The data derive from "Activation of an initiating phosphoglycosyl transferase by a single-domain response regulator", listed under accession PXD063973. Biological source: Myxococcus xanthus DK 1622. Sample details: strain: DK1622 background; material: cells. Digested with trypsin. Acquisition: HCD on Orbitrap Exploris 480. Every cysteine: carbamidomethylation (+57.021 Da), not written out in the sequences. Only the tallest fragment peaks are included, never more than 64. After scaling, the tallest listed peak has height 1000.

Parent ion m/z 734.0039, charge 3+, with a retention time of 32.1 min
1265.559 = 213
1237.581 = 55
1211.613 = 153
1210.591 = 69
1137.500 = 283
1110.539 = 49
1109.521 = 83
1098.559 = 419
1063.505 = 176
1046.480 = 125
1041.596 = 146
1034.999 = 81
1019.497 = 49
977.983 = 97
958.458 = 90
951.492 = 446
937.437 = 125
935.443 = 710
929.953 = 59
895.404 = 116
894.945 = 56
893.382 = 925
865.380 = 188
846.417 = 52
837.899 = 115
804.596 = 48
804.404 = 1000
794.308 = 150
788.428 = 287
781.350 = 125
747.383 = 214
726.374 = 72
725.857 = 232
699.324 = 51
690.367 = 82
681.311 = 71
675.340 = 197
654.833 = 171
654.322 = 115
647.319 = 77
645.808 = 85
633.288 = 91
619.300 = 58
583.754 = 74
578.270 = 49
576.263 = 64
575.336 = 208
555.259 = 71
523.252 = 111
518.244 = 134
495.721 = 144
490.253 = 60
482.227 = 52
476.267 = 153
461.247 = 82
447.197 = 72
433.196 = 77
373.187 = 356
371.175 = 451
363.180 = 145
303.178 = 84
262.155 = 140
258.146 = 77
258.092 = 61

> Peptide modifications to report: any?
Modifications to report: none.

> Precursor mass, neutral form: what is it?
From (m/z − 1.00728) × 3 we get 2198.990 Da.

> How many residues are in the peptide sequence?
It contains 19 residues.

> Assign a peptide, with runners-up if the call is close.
MDFDREVPFQMGGDVIGMR (99%)

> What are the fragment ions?
y3 at 363.180 | PFQ internal at 373.187 | b7(2+) at 447.197 | y4 at 476.267 | b8(2+) at 495.721 | y10-H2O(2+) at 523.252 | y5 at 575.336 | b10(2+) at 633.288 | y12-NH3(2+) at 645.808 | y12(2+) at 654.322 | y6 at 690.367 | y7 at 747.383 | b6 at 794.308 | y8 at 804.404 | y15-NH3(2+) at 837.899 | y15(2+) at 846.417 | b7 at 893.382 | y16-H2O(2+) at 894.945 | y16-NH3(2+) at 895.404 | y9 at 935.443 | y18(2+) at 1034.999 | y10-NH3 at 1046.480 | y10 at 1063.505 | b9 at 1137.500 | y11 at 1210.591 | b10 at 1265.559
Probable co-eluting peptide: CPLFYLVDSAGAR, 2+, precursor 734.87. Ions: b2 at 258.092 | y3 at 303.178 | b3 at 371.175 | y5 at 461.247 | b4 at 518.244 | y7 at 675.340 | b5 at 681.311 | y8 at 788.428 | y9 at 951.492 | y10 at 1098.559